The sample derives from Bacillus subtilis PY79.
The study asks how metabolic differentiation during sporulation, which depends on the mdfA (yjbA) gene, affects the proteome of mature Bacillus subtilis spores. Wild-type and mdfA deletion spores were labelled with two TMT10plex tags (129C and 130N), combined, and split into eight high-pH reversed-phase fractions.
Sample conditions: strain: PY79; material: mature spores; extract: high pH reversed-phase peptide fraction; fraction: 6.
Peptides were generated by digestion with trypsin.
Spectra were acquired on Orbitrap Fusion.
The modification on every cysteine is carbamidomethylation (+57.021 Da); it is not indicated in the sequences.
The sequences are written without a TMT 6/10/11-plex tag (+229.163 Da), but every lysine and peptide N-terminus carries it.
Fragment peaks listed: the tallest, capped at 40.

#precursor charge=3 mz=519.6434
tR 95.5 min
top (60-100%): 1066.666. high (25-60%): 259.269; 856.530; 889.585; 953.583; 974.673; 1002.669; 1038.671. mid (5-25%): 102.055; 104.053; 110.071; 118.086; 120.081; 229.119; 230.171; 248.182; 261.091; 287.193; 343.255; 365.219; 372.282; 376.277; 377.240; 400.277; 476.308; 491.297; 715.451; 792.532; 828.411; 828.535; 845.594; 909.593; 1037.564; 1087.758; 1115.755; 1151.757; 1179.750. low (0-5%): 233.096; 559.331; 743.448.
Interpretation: RPM[Oxidation]ILPIIMEV
Probability: 99%
Modifications: oxidation on M3
Bond coverage: 6 of 10
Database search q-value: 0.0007
From protein: Ribonuclease J1 (rnjA, Q45493)
Position in protein: 545-555
Protein's organism: Bacillus subtilis
Observed mass: 1555.908 Da
Order not shown by the fragments: R1-I4, M9-E10
Fragment annotation: 118.086 = y1, 743.448 = b4, 856.530 = b5, 953.583 = b6, 1066.666 = b7, 1179.750 = b8, 229.119 = y2-H2O, 792.532 = b5-CH4SO, 889.585 = b6-CH4SO, 1002.669 = b7-CH4SO, 1115.755 = b8-CH4SO, 715.451 = a4, 828.535 = a5, 1038.671 = a7, 1151.757 = a8, 102.055 = Imm-E, 104.053 = Imm-M, 230.171 = intact tag